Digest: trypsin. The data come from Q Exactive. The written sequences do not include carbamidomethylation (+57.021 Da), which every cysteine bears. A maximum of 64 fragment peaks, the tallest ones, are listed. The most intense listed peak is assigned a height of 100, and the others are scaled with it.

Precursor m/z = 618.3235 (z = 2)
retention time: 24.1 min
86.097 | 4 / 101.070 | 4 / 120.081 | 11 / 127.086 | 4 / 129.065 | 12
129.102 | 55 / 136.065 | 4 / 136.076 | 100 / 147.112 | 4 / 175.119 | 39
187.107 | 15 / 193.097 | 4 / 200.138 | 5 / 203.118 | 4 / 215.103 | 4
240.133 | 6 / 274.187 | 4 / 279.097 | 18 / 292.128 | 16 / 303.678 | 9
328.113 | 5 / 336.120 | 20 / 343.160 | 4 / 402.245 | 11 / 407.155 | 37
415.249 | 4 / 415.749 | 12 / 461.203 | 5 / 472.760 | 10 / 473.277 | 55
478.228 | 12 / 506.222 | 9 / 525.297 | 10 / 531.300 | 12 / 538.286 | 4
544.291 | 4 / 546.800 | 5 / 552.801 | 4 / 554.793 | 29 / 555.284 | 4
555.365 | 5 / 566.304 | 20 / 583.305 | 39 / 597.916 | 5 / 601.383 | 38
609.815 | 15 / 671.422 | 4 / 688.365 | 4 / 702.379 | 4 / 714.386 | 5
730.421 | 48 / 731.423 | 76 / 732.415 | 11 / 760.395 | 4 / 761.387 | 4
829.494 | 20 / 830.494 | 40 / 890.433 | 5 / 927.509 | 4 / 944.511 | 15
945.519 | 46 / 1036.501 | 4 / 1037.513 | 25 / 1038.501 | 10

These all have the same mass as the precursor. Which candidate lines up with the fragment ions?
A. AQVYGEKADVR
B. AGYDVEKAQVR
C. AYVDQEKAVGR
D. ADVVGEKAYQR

Option: B; peptide: AGYDVEKAQVR.

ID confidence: very strong, 99%
Matched peaks:
175.119  y1
274.187  y2
402.245  y3
473.277  y4
601.383  y5
730.421  y6
829.494  y7
415.249  y7^2
944.511  y8
472.760  y8^2
129.065  b2
292.128  b3
407.155  b4
506.222  b5
101.070  a2
478.228  a5
609.815  prec-17^2
187.107  internal DV-28
200.138  internal KA
215.103  internal DV
279.097  internal YD
336.120  internal GYD
136.076  immonium Y